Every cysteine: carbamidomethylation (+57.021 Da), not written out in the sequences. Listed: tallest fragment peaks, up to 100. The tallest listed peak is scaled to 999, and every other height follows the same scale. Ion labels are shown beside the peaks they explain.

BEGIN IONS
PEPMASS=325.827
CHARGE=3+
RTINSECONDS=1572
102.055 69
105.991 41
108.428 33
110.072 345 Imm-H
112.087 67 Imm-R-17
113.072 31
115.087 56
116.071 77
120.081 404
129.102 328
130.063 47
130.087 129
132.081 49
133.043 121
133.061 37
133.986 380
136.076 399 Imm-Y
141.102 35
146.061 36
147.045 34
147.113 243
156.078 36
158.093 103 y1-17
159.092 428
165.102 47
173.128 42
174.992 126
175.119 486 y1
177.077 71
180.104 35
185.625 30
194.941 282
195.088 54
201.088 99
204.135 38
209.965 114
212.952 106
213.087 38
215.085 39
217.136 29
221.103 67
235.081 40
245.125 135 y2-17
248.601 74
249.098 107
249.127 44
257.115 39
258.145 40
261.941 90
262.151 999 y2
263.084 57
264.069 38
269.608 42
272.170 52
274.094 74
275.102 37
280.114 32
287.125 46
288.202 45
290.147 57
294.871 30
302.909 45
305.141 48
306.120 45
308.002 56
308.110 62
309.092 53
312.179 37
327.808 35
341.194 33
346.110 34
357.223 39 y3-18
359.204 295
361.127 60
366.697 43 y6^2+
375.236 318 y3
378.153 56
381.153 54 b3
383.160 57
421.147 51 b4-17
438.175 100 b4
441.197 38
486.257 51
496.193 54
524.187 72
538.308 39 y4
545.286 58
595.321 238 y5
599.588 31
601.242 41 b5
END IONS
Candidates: {"DQHGYISR": "99%"}
Calculated mass: 974.4570 Da | Explained intensity: 37% | Cleavages seen: 6 of 7 | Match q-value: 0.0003 | Source protein: Heat shock protein hsp 19.9 (Hsp19.9, Q5R1P7) | Protein's organism: Bombyx mori | Measured neutral mass: 974.459 Da | Order not shown by the fragments: D1-Q2

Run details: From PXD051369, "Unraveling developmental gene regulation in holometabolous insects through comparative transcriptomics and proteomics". Organism(s): Bombyx mori. Experimental condition: material: whole animal; time: egg, freshly laid (white); stage: egg. Digestion was done with trypsin. For these measurements the instrument was Orbitrap Exploris 480 and fragmentation was done by HCD.